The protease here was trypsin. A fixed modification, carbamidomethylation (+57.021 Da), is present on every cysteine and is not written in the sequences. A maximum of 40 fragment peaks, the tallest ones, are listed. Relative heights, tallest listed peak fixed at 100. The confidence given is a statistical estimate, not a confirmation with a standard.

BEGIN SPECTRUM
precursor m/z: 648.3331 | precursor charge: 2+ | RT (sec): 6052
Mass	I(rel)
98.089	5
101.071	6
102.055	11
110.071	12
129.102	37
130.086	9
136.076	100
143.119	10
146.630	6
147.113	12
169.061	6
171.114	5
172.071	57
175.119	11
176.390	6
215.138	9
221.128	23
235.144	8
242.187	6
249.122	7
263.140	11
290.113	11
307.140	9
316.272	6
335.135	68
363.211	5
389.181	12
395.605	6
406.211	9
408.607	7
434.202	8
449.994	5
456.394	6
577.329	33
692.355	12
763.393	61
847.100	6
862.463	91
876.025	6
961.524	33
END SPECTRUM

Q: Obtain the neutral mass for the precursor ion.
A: 1294.652 Da = 2 × (m/z − 1.00728).

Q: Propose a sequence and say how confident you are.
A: GNYVVADSTLTR, probability 0.99

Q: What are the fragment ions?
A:
175.119 y1
577.329 y5
692.355 y6
763.393 y7
862.463 y8
961.524 y9
172.071 b2
335.135 b3
434.202 b4
307.140 a3
406.211 a4
143.119 internal VA-CO
171.114 internal VA
215.138 internal TL
235.144 internal YV-CO
263.140 internal YV
136.076 immonium Y

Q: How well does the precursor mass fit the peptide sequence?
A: The expected m/z is 648.3331, making the error -0.1 ppm.